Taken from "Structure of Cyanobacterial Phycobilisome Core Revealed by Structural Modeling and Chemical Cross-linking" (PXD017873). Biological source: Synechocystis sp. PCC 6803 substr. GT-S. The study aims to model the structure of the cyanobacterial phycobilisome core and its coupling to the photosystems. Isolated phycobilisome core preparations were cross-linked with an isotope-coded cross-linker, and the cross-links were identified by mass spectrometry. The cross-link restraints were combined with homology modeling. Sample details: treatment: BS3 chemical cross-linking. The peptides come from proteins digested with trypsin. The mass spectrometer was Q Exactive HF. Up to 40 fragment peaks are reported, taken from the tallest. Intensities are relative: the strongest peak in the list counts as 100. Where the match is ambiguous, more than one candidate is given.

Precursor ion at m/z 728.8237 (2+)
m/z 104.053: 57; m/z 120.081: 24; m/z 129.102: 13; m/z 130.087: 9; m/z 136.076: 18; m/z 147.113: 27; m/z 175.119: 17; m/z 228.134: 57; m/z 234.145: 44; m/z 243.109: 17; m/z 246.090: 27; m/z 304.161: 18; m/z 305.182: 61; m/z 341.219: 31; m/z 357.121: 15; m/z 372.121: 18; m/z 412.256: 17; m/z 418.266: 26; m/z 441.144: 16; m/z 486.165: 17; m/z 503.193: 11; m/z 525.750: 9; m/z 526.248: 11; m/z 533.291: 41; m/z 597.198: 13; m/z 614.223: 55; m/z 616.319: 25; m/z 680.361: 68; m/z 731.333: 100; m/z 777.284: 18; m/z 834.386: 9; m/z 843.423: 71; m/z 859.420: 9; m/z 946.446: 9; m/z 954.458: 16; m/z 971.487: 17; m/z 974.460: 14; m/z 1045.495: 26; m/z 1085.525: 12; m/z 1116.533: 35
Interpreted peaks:
104.053	imm(M)
120.081	imm(F)
129.102	y1-H2O
130.087	y1-NH3
136.076	imm(Y)
147.113	y1
234.145	y2
243.109	int(NQ)
246.090	int(MN)
305.182	y3
372.121	b3
418.266	y4
486.165	b4
503.193	int(EMNQ)
533.291	y5
597.198	b5-NH3
614.223	b5
680.361	y6
777.284	b6
843.423	y7
954.458	y8-NH3
971.487	y8
1085.525	y9
Interpretation: (-17.03)-QEMNQYFDIASK, 0.99
PTMs: cyclisation to pyroglutamate on the N-terminus
Formula: C64H93N15O22S
Calculated mass: 1455.6340 Da
Cleavages seen: 9 of 11
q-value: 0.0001
Taxon: Synechocystis sp.
Neutral mass: 1455.633 Da